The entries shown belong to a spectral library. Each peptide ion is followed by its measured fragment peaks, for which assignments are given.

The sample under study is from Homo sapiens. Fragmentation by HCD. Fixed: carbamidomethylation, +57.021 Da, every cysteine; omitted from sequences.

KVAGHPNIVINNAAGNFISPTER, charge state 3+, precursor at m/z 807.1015
[120.08:2357] (imm F)
[127.09:1881]
[129.10:8173]
[130.09:2252]
[136.08:1582]
[147.11:4666]
[155.08:1824]
[175.12:4013] (y1)
[199.11:6372]
[226.12:3443]
[227.10:9123]
[229.09:1821]
[234.15:1977]
[260.20:1786]
[276.17:5860]
[284.12:2642]
[314.13:2789]
[317.22:3391]
[325.19:1607] (int PNI)
[327.17:2507]
[335.14:1614]
[352.70:2581] (b7^2)
[355.16:2650]
[395.24:1844]
[409.24:3627] (b8^2)
[418.27:4871]
[429.16:3299]
[444.77:2105]
[458.77:2855] (b9^2)
[460.19:1870]
[468.32:3119]
[493.29:4099] (b5)
[502.26:3624] (y4)
[515.31:1709] (b10^2)
[520.27:1610]
[565.34:4751]
[572.34:1604] (b11^2)
[589.29:8032] (y5)
[629.36:2173] (b12^2)
[664.88:2622] (b13^2)
[693.39:3272]
[702.38:5802] (y6)
[733.85:2100]
[738.38:1551]
[742.36:3066]
[742.86:4794]
[817.47:2581] (b8)
[849.45:3088] (y7)
[856.46:5548]
[916.52:3845]
[963.47:2043]
[984.50:3039]
[1020.49:9999]
[1021.51:2841]
[1029.60:2501]
[1055.53:4332]
[1091.52:6789]
[1162.56:2327]
[1170.54:3600]
[1171.55:3814]
[1257.58:6684]
[1258.58:8823]
[1386.61:1703]
[1387.61:3135]
Match confidence: high

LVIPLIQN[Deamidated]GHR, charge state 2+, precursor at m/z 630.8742
[129.10:282]
[157.13:1482]
[173.13:185]
[175.12:1197] (y1)
[181.10:188]
[183.15:1730] (int IP-CO)
[185.13:1478]
[185.16:3811] (a2)
[211.14:2384] (int IP)
[213.16:7070] (b2)
[228.13:521]
[242.15:180] (int IQ)
[281.22:194]
[284.20:195]
[296.12:186]
[303.18:906]
[324.23:792] (int IPL)
[326.24:474] (b3)
[369.20:3044] (y3)
[388.23:657]
[420.22:178]
[437.31:170] (int IPLI)
[438.22:168]
[452.29:371] (int PLIQ)
[459.25:352]
[459.75:376] (y8-NH3^2)
[466.21:215] (y4-H2O)
[467.76:244]
[468.26:6733] (y8^2)
[484.23:1806] (y4)
[505.15:252]
[524.80:1592] (y9^2)
[567.32:337] (int PLIQN[Deamidated])
[594.27:258]
[595.26:424] (y5-NH3)
[600.31:3979]
[612.28:2232] (y5)
[616.18:334]
[616.35:269]
[683.86:1355]
[715.34:183]
[725.37:2690] (y6)
[740.40:1033]
[761.40:257]
[762.28:510]
[766.34:247]
[767.41:541]
[768.40:304]
[795.91:487]
[804.43:1399]
[810.28:446]
[838.45:1180] (y7)
[853.96:1047]
[854.46:1278]
[880.49:503]
[885.44:169]
[917.49:474]
[918.49:504]
[934.52:440]
[935.50:9999] (y8)
[991.52:178]
[1008.54:861]
[1048.59:980] (y9)
[1107.62:702]
Match confidence: high

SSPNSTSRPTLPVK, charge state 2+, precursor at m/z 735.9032
[129.10:2724] (y1-H2O)
[130.09:3686] (y1-NH3)
[147.08:466] (a2)
[147.11:5263] (y1)
[147.12:298]
[167.08:334]
[169.13:3669] (int PV-CO)
[175.07:310] (b2)
[184.11:310] (int PN-CO)
[197.13:2203] (int PV)
[212.10:2517] (int PN)
[215.14:298] (int TL)
[246.18:1120] (y2)
[299.14:994] (int SPN)
[325.22:304] (y3-H2O)
[343.24:9662] (y3)
[456.32:480] (y4)
[477.76:943]
[504.28:372]
[512.29:423]
[526.28:1188]
[526.78:1363]
[527.28:303]
[543.32:970] (y10^2)
[561.82:320]
[600.85:322]
[626.85:352]
[631.35:310]
[639.87:320] (y12-H2O^2)
[640.36:1258] (y12-NH3^2)
[643.32:1105] (int PNSTSR)
[648.87:9628] (y12^2)
[649.37:9999] (y12^2 13C)
[654.43:1687] (y6)
[655.42:450]
[692.38:401] (y13^2)
[692.89:916]
[708.33:428]
[727.40:1077] (parent-NH3^2)
[817.38:1538] (b8)
[897.56:1863] (y8)
[910.48:922]
[926.50:1817]
[927.49:334]
[937.48:340]
[939.53:448]
[954.50:3144]
[987.51:445]
[997.48:477] (b10-H2O)
[998.61:1449] (y9)
[1015.49:988] (b10)
[1056.54:465]
[1084.54:1731]
[1085.64:2898] (y10)
[1100.57:3359] (a11)
[1110.56:500] (b11-H2O)
[1122.63:496]
[1128.57:5107] (b11)
[1150.63:1338]
[1151.63:1423]
[1199.68:1190] (y11)
[1296.71:1963]
[1324.68:1892] (b13)
[1478.96:304]
Match confidence: high

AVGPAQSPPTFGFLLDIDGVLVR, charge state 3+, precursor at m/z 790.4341
[169.13:1157]
[171.11:826] (b2)
[175.12:2524] (y1)
[185.13:1068]
[185.17:977] (int VL-CO)
[197.13:772]
[199.18:1110] (int LL-CO)
[200.10:4345] (int AQ)
[201.12:1537] (int LD-CO)
[213.16:829] (int VL)
[226.12:1582] (int GPA)
[227.18:769] (int LL)
[229.12:1127] (int LD)
[243.15:1958]
[261.12:1027]
[271.14:2732]
[274.19:981] (y2)
[297.16:910] (int PAQ)
[325.19:859] (b4)
[342.20:904] (int LLD)
[354.18:904] (int GPAQ)
[360.19:831]
[387.27:1582] (y3)
[423.26:1550]
[488.25:1209]
[500.25:883] (int PPTFG)
[524.28:1372] (b6)
[543.36:7167] (y5)
[552.30:1102]
[559.29:1437]
[560.28:1109]
[593.31:833]
[611.31:1507] (b7)
[623.34:2198]
[630.33:2007]
[647.32:949] (int PPTFGF)
[658.39:5825] (y6)
[706.35:891]
[722.41:905]
[730.37:779]
[758.38:1355]
[760.41:937]
[771.47:4431] (y7)
[819.46:4472]
[821.37:1433]
[829.42:1389]
[876.48:8539]
[886.50:9999] (y8)
[888.48:1492]
[906.46:1135] (b10)
[908.41:982]
[947.52:7021]
[988.51:1131]
[999.59:7660] (y9)
[1060.60:2323]
[1092.54:1399] (b12-H2O)
[1110.56:4318] (b12)
[1112.67:1781] (y10)
[1160.54:2053]
[1178.55:1985]
[1257.63:2479] (b13)
[1259.65:762]
[1273.62:915]
[1291.62:1196]
Match confidence: high

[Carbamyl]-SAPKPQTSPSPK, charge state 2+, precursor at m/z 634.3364
[129.10:4425] (y1-H2O)
[130.09:361] (y1-NH3)
[131.08:282]
[141.10:238] (int AP-CO)
[147.11:780] (y1)
[157.10:332] (int SP-CO)
[158.09:227]
[169.10:262] (int AP)
[175.12:952]
[184.07:1076] (b2-H2O)
[185.09:220] (int SP)
[216.10:444]
[226.12:458] (int PQ)
[226.15:8662] (y2-H2O)
[234.14:209]
[244.17:4744] (y2)
[258.14:328]
[271.18:321]
[272.12:230] (int SPS)
[276.16:230]
[286.14:384] (int TSP)
[288.20:300]
[297.19:543] (int APK)
[327.16:315] (int PQT)
[331.20:387] (y3)
[345.14:227]
[346.14:382]
[347.19:260]
[362.20:268]
[396.19:261]
[410.24:369] (y4-H2O)
[414.20:468] (int PQTS)
[419.23:222]
[421.22:1504] (y8^2)
[428.25:1482] (y4)
[459.23:220]
[485.27:705] (y9^2)
[515.28:834] (y5)
[533.80:1583] (y10^2)
[552.31:238] (int PKPQT)
[569.32:552] (y11^2)
[580.27:413]
[590.31:514]
[598.28:718] (int PQTSPS)
[603.33:266]
[612.83:1157]
[615.33:589]
[616.33:1082] (y6)
[625.82:319] (parent-NH3^2)
[639.34:554] (int PKPQTS)
[710.38:206]
[726.38:272] (y7-H2O)
[744.39:353] (y7)
[797.41:373]
[805.42:331]
[823.43:1567] (y8-H2O)
[840.42:213] (b8)
[841.44:9999] (y8)
[894.47:319]
[969.53:765] (y9)
[981.50:260]
[1006.49:234] (b10-H2O)
[1024.50:270] (b10)
[1066.59:1630] (y10)
Match confidence: high